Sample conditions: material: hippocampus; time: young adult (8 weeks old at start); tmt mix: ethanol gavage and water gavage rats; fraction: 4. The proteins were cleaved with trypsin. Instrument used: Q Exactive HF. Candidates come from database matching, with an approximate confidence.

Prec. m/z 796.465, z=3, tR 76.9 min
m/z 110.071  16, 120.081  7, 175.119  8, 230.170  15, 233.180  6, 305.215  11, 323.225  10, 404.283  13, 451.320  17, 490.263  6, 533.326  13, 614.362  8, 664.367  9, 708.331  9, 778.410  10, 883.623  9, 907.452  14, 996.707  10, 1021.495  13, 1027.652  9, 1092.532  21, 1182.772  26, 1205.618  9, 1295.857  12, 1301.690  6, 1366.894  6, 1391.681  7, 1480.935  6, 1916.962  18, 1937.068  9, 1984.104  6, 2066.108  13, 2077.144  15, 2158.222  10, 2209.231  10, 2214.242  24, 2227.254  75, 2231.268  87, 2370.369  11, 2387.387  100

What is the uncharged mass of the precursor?
Result 2386.373 Da; calc: (m/z − 1.00728) × 3.

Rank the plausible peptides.
[TMTpro]-VEMNENALGELK[TMTpro]K[TMTpro], probability 0.99

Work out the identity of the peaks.
| m/z | ion |
|---|---|
| 305.215 | cleaved tag |
| 404.283 | b1 |
| 451.320 | y1 |
| 533.326 | b2 |
| 664.367 | b3 |
| 778.410 | b4 |
| 883.623 | y2 |
| 907.452 | b5 |
| 996.707 | y3 |
| 1021.495 | b6 |
| 1092.532 | b7 |
| 1182.772 | y5 |
| 1205.618 | b8 |
| 1295.857 | y6 |
| 1366.894 | y7 |
| 1391.681 | b10 |
| 1480.935 | y8 |
| 1937.068 | b12 |
| 1984.104 | y12 |
| 2387.387 | prec |

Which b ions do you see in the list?
b1, b2, b3, b4, b5, b6, b7, b8, b10 and b12.

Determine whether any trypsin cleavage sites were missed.
n = 1; after K12.

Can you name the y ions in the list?
y1, y2, y3, y5, y6, y7, y8 and y12.